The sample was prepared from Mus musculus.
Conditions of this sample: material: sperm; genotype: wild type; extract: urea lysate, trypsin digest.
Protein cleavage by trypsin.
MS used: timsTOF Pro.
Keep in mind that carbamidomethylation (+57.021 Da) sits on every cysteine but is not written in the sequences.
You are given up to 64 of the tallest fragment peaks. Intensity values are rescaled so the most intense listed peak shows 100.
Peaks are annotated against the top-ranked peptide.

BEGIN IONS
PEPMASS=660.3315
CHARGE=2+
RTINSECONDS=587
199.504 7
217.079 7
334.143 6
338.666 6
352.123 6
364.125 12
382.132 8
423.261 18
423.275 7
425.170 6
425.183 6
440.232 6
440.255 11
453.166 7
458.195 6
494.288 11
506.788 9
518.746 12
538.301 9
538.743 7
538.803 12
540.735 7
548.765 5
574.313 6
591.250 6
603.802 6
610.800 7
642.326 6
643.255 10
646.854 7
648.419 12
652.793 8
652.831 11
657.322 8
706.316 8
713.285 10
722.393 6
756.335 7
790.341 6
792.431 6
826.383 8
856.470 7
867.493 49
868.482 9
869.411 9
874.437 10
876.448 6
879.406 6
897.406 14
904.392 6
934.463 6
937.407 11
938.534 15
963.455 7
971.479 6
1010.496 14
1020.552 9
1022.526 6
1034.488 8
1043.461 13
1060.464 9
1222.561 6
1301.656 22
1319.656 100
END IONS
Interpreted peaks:
  217.079 a2
  364.125 b3-H2O
  382.132 b3
  423.261 y3
  453.166 b4
  494.288 y4
  538.301 y9²⁺
  538.803 y9²⁺ iso1
  713.285 b6
  826.383 b7
  867.493 y7
  869.411 a8
  879.406 b8-H2O
  897.406 b8
  938.534 y8
  1060.464 b9
  1319.656 p
Sequences that fit:
#1 EDHAPYLAYLK: 0.99
Modified residues: none
Chemical formula: C62H90N14O18
Mass error: -5.5 ppm
Share of listed intensity explained: 45%
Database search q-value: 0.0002